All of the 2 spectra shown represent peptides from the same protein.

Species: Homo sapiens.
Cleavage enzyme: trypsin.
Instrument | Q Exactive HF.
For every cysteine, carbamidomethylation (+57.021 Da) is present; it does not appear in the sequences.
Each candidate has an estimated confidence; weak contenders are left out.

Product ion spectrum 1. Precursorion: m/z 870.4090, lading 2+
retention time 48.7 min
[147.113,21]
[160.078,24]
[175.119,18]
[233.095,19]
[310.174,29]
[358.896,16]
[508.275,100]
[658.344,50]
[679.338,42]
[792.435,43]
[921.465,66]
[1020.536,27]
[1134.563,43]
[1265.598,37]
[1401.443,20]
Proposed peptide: MTNGAMNVEIGNPTYK
Posterior probability: 99%
Peak identities:
y1	147.113
b2	233.095
y2	310.174
y4	508.275
y6	679.338
y7	792.435
y8	921.465
y9	1020.536
y10	1134.563
y11	1265.598

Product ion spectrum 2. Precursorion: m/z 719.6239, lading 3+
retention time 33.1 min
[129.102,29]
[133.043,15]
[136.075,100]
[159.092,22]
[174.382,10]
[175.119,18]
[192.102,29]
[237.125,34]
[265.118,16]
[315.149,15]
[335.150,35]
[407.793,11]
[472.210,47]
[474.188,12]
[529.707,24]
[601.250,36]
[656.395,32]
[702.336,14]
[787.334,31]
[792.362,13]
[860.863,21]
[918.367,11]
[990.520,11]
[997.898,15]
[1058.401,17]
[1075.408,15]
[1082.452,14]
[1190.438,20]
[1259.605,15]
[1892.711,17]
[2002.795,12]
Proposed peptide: YTGDKCELDQCWEHCR
Posterior probability: 99%
Peak identities:
imm. C(cam)	133.043
imm. Y	136.075
imm. W	159.092
y1	175.119
a2	237.125
b2	265.118
y2	335.150
y3	472.210
y6 2+	474.188
y7-NH3 2+	529.707
y4	601.250
y5	787.334
y12 2+	860.863
y13 2+	918.367
y7-NH3	1058.401
y7	1075.408
b9	1082.452
y8	1190.438
y14	1892.711

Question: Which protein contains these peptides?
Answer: Prolow-density lipoprotein receptor-related protein 1 (LRP1, Q07954).